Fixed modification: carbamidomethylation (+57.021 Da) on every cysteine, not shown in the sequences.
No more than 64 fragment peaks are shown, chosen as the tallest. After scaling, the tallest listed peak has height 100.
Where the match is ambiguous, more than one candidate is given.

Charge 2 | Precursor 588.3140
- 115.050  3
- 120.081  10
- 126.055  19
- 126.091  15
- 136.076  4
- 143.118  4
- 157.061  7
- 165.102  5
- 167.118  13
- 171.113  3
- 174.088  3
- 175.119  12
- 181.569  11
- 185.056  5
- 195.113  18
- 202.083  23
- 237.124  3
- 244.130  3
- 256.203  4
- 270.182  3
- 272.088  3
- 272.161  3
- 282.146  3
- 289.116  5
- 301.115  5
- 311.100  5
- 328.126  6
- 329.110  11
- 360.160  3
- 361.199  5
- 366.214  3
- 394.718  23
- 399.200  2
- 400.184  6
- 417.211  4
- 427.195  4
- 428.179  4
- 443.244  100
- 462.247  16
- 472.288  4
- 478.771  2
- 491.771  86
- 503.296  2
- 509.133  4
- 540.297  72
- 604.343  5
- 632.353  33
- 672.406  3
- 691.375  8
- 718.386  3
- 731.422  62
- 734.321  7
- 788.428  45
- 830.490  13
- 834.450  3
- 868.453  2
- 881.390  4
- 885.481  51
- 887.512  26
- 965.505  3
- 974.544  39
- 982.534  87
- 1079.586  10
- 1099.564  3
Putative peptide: SNSGVVK[+42.0106]TWR
Estimated confidence: almost certain, 99%
Lower-ranked matches: none in contention
Mods: acetylation on K7
Formula: C51H82N16O16
Mass error: +3.4 ppm
Intensity explained: 31%
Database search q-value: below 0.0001
From protein: Actin-related protein 4 (ARP4, P80428)
Position in protein: 307-316
Observed mass: 1174.613 Da
Peak identities:
y5 731.422
y8 974.544
y4 632.353
y7 887.512
b2 202.083
y3 462.247
Imm-K(ac)-NH3 126.091
y6 830.490
y1 175.119
b4-NH3 329.110
b4-H2O 328.126
b3 289.116
b2-NH3 185.056
y2 361.199
Imm-K(ac) 143.118
b5-NH3 428.179
b5-H2O 427.195
y5++ 366.214
int SGV 244.130
a2 174.088
b3-NH3 272.088
y8-H2O++ 478.771

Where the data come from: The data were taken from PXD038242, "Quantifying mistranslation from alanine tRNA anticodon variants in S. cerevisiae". The sample is from Saccharomyces cerevisiae. Experimental condition: material: cells; medium: medium lacking leucine and uracil. Protein digestion was performed with trypsin. The measurements used Orbitrap Eclipse as the mass spectrometer and HCD for fragmentation.